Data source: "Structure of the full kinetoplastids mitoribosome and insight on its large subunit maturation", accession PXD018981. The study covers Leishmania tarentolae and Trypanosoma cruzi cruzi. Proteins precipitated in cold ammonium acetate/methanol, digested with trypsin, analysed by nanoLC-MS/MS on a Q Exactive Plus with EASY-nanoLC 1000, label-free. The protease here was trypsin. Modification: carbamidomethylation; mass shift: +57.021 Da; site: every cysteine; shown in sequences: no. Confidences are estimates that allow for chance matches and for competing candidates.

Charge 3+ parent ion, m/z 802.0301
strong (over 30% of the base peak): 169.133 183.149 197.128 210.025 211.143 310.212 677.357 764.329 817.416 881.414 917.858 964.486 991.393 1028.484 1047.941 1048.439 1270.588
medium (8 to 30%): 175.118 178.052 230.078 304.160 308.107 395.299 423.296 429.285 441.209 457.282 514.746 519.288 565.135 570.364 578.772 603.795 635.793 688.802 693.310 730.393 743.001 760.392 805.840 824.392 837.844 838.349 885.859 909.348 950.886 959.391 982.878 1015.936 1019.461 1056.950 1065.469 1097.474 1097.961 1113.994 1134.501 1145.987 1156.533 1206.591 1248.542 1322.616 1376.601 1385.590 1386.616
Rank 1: IPVIFCCEN[+0.9840]NQFGM[+15.9949]GTSKER [0.98]
Modifications: deamidation on N9 and oxidation on M14 | Theoretical neutral mass: 2403.0657 Da | Share of listed intensity explained: 89% | Bond coverage: 16 of 19 | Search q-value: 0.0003 | Precursor neutral mass: 2403.068 Da
Peaks accounted for: y1 175.118, y2 304.160, y4 519.288, y6 677.357, y7 824.392, y8 881.414, y8++ 441.209, y9 1028.484, y9++ 514.746, y10 1156.533, y10++ 578.772, y11 1270.588, y11++ 635.793, y12++ 693.310, y14++ 837.844, y15++ 917.858, y16++ 991.393, y17++ 1047.941, y18++ 1097.474, y19++ 1145.987, y19+++ 764.329, b2 211.143, b3 310.212, b4 423.296, b5 570.364, b6 730.393, b8 1019.461, b9 1134.501, b10 1248.542, b11 1376.601, y7-CH4SO 760.392, y8-CH4SO 817.416, y9-CH4SO 964.486, y11-CH4SO 1206.591, y11-CH4SO++ 603.795, y14-CH4SO++ 805.840, y15-CH4SO++ 885.859, y15-NH3++ 909.348, y16-CH4SO++ 959.391, y16-NH3++ 982.878, y17-CH4SO++ 1015.936, y18-CH4SO++ 1065.469, y19-CH4SO++ 1113.994, a2 183.149, a4 395.299, int. PV-CO 169.133, int. PV 197.128, int. N[+0.9840]N 230.078, int. FC 308.107, int. PVIF 457.282, int. CCEN[+0.9840] 565.135, y14++ iso1 838.349, y17++ iso1 1048.439